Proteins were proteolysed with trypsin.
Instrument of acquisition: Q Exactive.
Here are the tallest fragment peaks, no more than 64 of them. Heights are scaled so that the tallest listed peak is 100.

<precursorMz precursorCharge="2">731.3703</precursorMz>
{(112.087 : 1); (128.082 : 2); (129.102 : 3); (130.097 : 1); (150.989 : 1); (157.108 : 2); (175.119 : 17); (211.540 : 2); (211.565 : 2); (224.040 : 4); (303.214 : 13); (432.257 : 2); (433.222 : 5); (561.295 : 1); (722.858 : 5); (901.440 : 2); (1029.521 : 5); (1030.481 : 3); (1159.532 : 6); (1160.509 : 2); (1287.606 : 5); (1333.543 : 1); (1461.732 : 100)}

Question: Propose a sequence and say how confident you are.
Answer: RFEPELEEEKR
Reliability: 0.99
Other possibilities: none found

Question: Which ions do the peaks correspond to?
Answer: {"Imm-R-NH3": 112.087, "y1-H2O+": 157.108, "y1+": 175.119, "y2+": 303.214, "y3+": 432.257, "b3+": 433.222, "y4+": 561.295, "parent-NH3++": 722.858, "b7+": 901.440, "y8+": 1029.521, "b8+": 1030.481, "b9+": 1159.532, "b10+": 1287.606, "parent+": 1461.732}

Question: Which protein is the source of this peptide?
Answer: Glycerol kinase (glpK, P18157), residues 468 to 478.

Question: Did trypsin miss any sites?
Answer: Missed after R1 and K10; count 2.

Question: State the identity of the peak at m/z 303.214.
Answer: m/z 303.214, ion y2+, the last 2 residues (KR), charge 1+.

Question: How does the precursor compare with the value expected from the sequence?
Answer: The error is +0.1 ppm, given a calculated m/z of 731.3703.